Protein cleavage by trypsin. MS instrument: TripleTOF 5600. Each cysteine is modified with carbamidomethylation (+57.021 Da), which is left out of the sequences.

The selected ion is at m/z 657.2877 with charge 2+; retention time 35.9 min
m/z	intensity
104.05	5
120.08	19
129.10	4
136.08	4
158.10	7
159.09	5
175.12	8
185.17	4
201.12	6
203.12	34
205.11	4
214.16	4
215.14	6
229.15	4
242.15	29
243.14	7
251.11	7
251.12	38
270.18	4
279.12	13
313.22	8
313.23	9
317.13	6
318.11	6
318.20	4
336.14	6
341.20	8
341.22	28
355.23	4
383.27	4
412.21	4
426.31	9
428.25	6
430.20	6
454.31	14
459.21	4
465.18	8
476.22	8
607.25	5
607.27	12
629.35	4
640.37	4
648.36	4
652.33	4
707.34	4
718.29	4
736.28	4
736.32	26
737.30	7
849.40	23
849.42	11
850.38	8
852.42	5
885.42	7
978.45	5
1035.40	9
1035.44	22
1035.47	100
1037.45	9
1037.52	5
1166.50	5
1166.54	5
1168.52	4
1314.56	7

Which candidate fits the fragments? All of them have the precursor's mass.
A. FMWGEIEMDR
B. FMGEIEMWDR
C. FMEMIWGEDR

B, namely FMGEIEMWDR.

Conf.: confident
Fragment matches: imm. M (104.05) | imm. F (120.08) | y1-NH3 (158.10) | imm. W (159.09) | y1 (175.12) | internal EI-CO (215.14) | internal EI (243.14) | a2 (251.12) | b2 (279.12) | internal MGE (318.11) | b3 (336.14) | y3-NH3 (459.21) | b4 (465.18) | y3 (476.22) | y4 (607.27) | y5-H2O (718.29) | y5 (736.32) | y6 (849.40) | y7 (978.45) | y8 (1035.47) | y9 (1166.50)